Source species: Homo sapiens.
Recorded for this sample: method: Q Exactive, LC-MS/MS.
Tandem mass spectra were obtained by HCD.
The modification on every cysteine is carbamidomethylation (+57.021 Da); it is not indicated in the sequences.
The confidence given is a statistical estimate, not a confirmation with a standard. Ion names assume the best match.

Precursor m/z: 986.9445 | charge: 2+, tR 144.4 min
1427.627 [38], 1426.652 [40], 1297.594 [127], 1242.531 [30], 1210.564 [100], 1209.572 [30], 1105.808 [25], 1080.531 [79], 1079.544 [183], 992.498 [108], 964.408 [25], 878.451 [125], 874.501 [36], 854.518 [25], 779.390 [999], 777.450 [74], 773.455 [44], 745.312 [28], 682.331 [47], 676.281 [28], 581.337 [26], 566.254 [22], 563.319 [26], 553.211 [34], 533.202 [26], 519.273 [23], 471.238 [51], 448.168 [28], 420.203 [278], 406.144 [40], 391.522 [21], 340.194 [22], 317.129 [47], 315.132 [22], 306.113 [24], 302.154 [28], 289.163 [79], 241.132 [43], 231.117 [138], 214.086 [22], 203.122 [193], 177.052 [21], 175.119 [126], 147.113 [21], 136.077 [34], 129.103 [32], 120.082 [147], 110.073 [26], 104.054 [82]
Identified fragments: 175.119 y1 +R, 289.163 y2 +N, 420.203 y3 +M, 519.273 y4 +V, 682.331 y5 +Y, 779.390 y6 +P, 878.451 y7 +V, 992.498 y8 +N, 1079.544 y9 +S, 1210.564 y10 +M, 1297.594 y11 +S, 1426.652 y12 +E, 231.117 b2 +MV, 302.154 b3 +A, 676.281 b7, 745.312 b8-H2O, 203.122 a2, 306.113 int. SMS, 317.129 int. AGGM, 104.054 M immonium, 136.077 Y immonium
Ranked matches:
1. MVAGGMESMSNVPYVMNR	0.99
Mods: none; Calculated monoisotopic mass: 1971.8675 Da; Share of listed intensity explained: 73%; Bond coverage: 14 of 17; From protein: Acetyl-CoA acetyltransferase, mitochondrial (ACAT1, P24752); Protein positions: 148-165; Species: Homo sapiens; Observed mass: 1971.874 Da; Order not shown by the fragments: M1-V2, G4-M6